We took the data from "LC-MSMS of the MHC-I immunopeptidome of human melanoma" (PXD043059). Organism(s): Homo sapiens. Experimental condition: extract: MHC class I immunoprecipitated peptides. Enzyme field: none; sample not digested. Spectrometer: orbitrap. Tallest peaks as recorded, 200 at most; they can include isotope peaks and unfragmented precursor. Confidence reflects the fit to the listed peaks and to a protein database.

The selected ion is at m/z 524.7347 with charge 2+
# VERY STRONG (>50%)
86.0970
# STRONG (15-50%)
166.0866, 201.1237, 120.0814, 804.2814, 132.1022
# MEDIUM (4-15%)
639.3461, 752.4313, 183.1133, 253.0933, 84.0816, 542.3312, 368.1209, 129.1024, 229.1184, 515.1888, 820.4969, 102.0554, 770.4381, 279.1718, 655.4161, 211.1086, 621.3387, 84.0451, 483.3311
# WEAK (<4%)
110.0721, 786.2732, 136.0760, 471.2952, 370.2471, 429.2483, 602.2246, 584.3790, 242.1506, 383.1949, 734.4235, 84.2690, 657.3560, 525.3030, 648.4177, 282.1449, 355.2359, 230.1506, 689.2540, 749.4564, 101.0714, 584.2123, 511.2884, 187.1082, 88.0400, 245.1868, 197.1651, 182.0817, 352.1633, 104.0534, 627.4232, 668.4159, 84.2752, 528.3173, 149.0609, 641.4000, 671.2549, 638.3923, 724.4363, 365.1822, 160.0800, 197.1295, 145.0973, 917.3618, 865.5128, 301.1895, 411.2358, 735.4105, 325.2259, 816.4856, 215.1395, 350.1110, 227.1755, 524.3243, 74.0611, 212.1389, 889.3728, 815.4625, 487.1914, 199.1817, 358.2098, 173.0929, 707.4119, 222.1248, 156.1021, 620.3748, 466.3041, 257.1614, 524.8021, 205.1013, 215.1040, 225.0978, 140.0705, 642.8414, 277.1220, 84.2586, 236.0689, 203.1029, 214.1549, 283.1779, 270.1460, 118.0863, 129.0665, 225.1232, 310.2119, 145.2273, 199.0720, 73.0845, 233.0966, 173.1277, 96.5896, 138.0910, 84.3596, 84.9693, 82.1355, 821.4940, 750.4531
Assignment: DHDFSSDLL [firm]
Formula: C45H65N11O18; Precursor mass error: +3.8 ppm; Explained intensity: 52%; Protein match: Kelch-like protein 38 (KLHL38, Q2WGJ6); Location: 13-21; Protein's organism: Homo sapiens; Measured neutral mass: 1047.455 Da; Order not fixed by the main ion series: D1-H2
Peak assignments:
| m/z | ion |
|---|---|
| 132.1022 | y_1 |
| 245.1868 | y_2 |
| 253.0933 | b_2 |
| 368.1209 | b_3 |
| 515.1888 | b_4 |
| 602.2246 | b_5 |
| 689.2540 | b_6 |
| 804.2814 | b_7 |
| 917.3618 | b_8 |
| 227.1755 | y_2-H2O |
| 350.1110 | b_3-H2O |
| 584.2123 | b_5-H2O |
| 786.2732 | b_7-H2O |
| 88.0400 | a_1 |
| 225.0978 | a_2 |
| 487.1914 | a_4 |
| 889.3728 | a_8 |
| 201.1237 | internal DL-CO |
| 229.1184 | internal DL |
| 86.0970 | imm L/I |
| 110.0721 | imm H |
| 120.0814 | imm F |